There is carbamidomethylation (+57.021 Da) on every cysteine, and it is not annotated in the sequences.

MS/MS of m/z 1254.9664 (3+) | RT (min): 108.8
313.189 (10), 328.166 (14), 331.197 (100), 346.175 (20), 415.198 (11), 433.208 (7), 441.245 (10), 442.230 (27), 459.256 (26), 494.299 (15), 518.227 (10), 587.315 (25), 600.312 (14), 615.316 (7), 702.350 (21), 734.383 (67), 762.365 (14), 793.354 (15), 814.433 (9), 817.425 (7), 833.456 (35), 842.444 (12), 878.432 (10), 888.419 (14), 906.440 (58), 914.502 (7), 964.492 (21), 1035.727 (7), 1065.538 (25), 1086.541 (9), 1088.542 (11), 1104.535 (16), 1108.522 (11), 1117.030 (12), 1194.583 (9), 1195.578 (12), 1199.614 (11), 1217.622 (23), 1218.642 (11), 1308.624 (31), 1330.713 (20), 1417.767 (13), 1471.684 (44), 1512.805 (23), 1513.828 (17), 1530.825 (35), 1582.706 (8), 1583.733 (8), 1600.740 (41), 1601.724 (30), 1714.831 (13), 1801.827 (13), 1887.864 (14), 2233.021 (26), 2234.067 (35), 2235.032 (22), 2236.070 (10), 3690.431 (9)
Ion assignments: 313.19 [y3-H2O], 328.17 [internal FPT-H2O], 331.20 [y3], 346.18 [internal FPT], 433.21 [internal PFTS], 441.25 [y4-H2O], 442.23 [y4-NH3], 459.26 [y4], 518.23 [b5], 587.32 [y5], 702.35 [b7], 734.38 [y6], 833.46 [y7], 842.44 [b9-CH4SO], 906.44 [b9], 964.49 [y8], 1065.54 [y9], 1104.54 [b11], 1108.52 [y19-NH3++], 1117.03 [y19++], 1194.58 [y10], 1195.58 [y10 13C], 1199.61 [b12-H2O], 1217.62 [b12], 1308.62 [y11], 1330.71 [b13], 1471.68 [y12], 1512.81 [b15-H2O], 1530.83 [b15], 1582.71 [y13-H2O], 1600.74 [y13], 1887.86 [y16]
Proposed peptide: LGAEM[+15.9949]LAGFPTLLSLPFTSSLEYNETMVFQQPSK
ID confidence: confident
Close rivals: n/a
Mods: oxidation on M5
Formula: C171H264N38O53S2
Backbone bonds with an ion: 19 of 33
Residues the ladder does not order: L1-M5, L6-A7, G8-F9, P10-T11, S14-L15, P16-T18, S19-L21, P32-K34

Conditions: This one is from Saccharomyces cerevisiae. Sample conditions: treatment: anti-FLAG pull-down (bait Xrn1-FLAG); extract: SDS-PAGE in-gel tryptic digest. Enzymatic digestion was performed using trypsin. Instrument: Q Exactive; fragmentation: HCD.